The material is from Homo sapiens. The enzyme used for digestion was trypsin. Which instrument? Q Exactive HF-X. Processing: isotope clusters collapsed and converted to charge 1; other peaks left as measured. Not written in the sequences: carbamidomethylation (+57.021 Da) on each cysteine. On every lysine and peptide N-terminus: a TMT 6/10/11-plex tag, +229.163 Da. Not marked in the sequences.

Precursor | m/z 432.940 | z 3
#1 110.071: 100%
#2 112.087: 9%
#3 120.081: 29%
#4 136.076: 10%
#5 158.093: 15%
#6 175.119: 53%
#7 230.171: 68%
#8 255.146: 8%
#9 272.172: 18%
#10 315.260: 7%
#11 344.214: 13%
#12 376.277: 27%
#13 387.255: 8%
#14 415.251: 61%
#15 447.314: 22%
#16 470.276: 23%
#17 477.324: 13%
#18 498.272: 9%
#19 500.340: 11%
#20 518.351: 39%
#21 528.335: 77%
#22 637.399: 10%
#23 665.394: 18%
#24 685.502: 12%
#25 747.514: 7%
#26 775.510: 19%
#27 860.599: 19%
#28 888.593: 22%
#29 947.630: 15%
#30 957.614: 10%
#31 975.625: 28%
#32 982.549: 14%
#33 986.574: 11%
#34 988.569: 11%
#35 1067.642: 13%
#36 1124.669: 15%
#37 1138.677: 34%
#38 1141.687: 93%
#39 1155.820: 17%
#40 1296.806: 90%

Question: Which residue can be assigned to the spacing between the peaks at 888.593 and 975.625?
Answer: Delta = 87.032; match: serine (S) (residue mass 87.032).

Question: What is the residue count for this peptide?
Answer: Length: 7 residues.

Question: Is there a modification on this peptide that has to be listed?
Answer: Negative.

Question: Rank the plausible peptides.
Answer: TKSLSFR
P(correct): 95%

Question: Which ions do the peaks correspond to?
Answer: y1 175.119, b3 775.510, b4 888.593, b5 975.625, y1-NH3 158.093, b5-H2O 957.614, a3 747.514, a4 860.599, a5 947.630, precursor 1296.806, imm(R-NH3) 112.087, imm(F) 120.081, whole tag 230.171

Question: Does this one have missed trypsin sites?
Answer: Yes: after K2 (1 in all).

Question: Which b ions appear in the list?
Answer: b3, b4 and b5.

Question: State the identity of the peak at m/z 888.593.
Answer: The signal at m/z 888.593 is annotated b4: the first 4 residues (TKSL), charge 1+.

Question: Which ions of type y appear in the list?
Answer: y1.